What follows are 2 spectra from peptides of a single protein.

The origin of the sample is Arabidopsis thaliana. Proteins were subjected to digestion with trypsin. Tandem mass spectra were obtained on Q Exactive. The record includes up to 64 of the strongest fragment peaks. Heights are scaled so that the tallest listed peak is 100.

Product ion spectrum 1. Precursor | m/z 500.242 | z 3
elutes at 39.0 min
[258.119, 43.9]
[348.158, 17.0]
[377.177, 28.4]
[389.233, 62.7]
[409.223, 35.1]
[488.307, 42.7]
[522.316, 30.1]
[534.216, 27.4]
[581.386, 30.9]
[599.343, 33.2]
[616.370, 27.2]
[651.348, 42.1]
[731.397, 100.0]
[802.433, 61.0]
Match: ADAFEYADQVLEK
Probability: 0.99
Other contenders: none found
Ions assigned:
  348.158 internal-AFE
  389.233 y3+
  488.307 y4+
  534.216 b5+
  599.343 y5-NH3+
  616.370 y5+
  731.397 y6+
  802.433 y7+

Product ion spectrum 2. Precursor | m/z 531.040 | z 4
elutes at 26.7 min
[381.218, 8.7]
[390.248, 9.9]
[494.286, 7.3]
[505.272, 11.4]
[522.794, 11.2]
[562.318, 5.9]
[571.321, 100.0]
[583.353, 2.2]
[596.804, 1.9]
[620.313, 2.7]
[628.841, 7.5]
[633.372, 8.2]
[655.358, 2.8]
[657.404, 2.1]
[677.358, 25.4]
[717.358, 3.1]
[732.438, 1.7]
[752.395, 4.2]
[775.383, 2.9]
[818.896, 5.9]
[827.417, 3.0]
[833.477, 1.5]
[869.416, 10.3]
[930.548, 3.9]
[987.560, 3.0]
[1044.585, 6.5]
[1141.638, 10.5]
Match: LVAAIDGQPDPGGPTVKDSKR
Probability: 0.99
Other contenders: none found
Ions assigned:
  381.218 y11+++
  390.248 y3+
  494.286 y9++
  505.272 y4+
  522.794 y10++
  562.318 y11-H2O++
  571.321 y11++
  583.353 b6+
  620.313 y12-NH3++
  628.841 y12++
  633.372 y5+
  677.358 y13++
  732.438 y6+
  818.896 y16-NH3++
  827.417 y16++
  833.477 y7+
  930.548 y8+
  987.560 y9+
  1044.585 y10+
  1141.638 y11+

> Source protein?
UPF0603 protein At1g54780, chloroplastic (At1g54780, Q9ZVL6).

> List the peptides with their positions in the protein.
ADAFEYADQVLEK (142-154), LVAAIDGQPDPGGPTVKDSKR (222-242).

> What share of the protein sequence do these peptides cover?
34 of 285 residues (12%).